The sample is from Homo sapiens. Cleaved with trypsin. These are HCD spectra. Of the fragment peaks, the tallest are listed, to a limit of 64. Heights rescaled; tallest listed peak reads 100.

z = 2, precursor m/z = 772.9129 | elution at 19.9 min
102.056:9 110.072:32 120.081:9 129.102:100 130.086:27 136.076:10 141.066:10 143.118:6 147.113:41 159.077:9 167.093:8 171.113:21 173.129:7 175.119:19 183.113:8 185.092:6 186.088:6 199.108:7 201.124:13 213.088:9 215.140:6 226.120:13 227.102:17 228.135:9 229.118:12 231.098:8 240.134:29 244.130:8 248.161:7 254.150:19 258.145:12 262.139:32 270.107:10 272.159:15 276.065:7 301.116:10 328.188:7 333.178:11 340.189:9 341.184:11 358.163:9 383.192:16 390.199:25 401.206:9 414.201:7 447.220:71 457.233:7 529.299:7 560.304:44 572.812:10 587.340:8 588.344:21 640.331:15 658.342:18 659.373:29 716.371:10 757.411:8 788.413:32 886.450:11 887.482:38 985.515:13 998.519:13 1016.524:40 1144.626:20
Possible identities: {"LGTEKEVEVIGGADK": "almost certain"}
PTMs: none | Elemental formula: C66H113N17O25 | Calculated monoisotopic mass: 1543.8094 Da | Share of listed intensity explained: 80% | Protein match: Thymidine kinase, cytosolic (TK1, P04183) | Species: Homo sapiens | Neutral mass: 1543.811 Da | Residues whose order the peaks leave open: none
Ions assigned: 147.113 [y1] | 262.139 [y2] | 333.178 [y3] | 390.199 [y4] | 447.220 [y5] | 560.304 [y6] | 659.373 [y7] | 788.413 [y8] | 887.482 [y9] | 1016.524 [y10] | 1144.626 [y11] | 572.812 [y11^2+] | 716.371 [y14^2+] | 171.113 [b2] | 272.159 [b3] | 401.206 [b4] | 529.299 [b5] | 658.342 [b6] | 757.411 [b7] | 886.450 [b8] | 985.515 [b9] | 129.102 [y1-18] | 130.086 [y1-17] | 244.130 [y2-18] | 998.519 [y10-18] | 254.150 [b3-18] | 383.192 [b4-18] | 640.331 [b6-18] | 143.118 [a2] | 141.066 [internal GT-18] | 159.077 [internal GT] | 186.088 [internal GGA] | 201.124 [internal EV-28] | 213.088 [internal TE-18] | 228.135 [internal IGG] | 229.118 [internal EV] | 231.098 [internal TE] | 240.134 [internal EK-18] | 258.145 [internal EK] | 301.116 [internal GGAD] | 328.188 [internal VEV] | 358.163 [internal EVE] | 457.233 [internal EVEV] | 102.056 [immonium E]